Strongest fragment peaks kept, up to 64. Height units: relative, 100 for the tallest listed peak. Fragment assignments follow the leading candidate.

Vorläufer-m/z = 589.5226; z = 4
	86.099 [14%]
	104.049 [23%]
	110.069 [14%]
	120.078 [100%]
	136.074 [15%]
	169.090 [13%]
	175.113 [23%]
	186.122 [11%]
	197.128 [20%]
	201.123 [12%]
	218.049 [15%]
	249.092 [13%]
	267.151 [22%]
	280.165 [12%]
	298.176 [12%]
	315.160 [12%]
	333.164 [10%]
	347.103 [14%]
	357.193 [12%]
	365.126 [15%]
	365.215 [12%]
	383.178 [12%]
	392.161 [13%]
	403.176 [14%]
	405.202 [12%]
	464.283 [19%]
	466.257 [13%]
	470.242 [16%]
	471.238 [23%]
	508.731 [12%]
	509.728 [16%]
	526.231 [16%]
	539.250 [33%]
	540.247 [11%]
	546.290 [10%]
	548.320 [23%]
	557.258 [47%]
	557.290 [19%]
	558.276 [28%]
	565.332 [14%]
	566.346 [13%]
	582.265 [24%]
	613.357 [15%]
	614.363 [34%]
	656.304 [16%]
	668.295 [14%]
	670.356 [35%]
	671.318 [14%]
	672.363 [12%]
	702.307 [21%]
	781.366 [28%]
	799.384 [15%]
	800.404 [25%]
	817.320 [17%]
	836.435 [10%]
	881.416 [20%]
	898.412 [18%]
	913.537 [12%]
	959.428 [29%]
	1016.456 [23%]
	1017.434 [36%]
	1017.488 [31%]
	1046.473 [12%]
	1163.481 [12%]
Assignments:
ion	m/z
y4+	470.24
y6+	670.36
y8+	959.43
y9+	1016.46
y9++	508.73
y10++	582.27
b2+	197.13
b4+	365.22
b5+	464.28
b6+	565.33
y5-NH3+	540.25
internal PVT-H2O	280.17
internal PVT	298.18
internal GC(+57.02)E	347.10
internal FGC(+57.02)	365.13
Imm-L/I	86.10
Imm-H	110.07
Imm-F	120.08
Match: VPAPVTMDSFFFGC(+57.02)ELSGHTR
Confidence: 99%
Alternatives: none in contention
Modified residues: carbamidomethylation on C14 | Elemental formula: C105H155N27O31S2 | Theoretical neutral mass: 2354.0824 Da | Matched intensity: 32% | Cleavages seen: 9 of 20 | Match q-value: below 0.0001 | Neutral mass: 2354.061 Da | Stretches of unproven order: V1-P2, A3-P4, M7-F11, C14-E15, L16-S17, G18-R21

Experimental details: The analysed material came from Homo sapiens. Sample details: strain: 201B7 induced pluripotent stem cell line (passage 32); material: cell lysate tryptic digest. Peptides were produced with trypsin as the protease. The instrument in this experiment was TripleTOF 5600.